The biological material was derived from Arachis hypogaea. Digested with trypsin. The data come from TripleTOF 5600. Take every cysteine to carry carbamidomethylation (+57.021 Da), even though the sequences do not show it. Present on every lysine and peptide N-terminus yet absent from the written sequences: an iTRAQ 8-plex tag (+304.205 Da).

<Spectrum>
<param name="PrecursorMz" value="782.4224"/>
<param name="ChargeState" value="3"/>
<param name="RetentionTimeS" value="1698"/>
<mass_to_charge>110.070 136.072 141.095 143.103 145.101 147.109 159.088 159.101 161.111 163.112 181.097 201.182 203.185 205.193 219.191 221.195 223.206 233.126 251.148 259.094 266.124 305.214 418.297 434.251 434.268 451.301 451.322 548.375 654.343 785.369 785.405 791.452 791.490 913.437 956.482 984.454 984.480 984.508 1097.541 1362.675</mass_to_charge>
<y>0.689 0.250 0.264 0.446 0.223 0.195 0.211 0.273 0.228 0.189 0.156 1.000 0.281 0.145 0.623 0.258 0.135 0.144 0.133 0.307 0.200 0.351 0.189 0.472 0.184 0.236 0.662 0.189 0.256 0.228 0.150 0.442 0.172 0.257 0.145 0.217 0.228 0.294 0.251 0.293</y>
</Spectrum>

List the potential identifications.
EYGMQALHQYLQQK - 0.99

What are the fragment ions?
immonium H (110.070), whole tag (305.214), b1 (434.251), y1 (451.322), b3 (654.343), b4 (785.369), b5 (913.437), a6 (956.482), b6 (984.480), b7 (1097.541), b9 (1362.675)

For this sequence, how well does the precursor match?
The calculated m/z comes out at 782.4226, for an error of -0.2 ppm.

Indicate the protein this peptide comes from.
Aldehyde dehydrogenase 1 (Ahy_B05g074906, A0A444Z013), residues 474 to 487 (not unique: other genes encoding it, 1).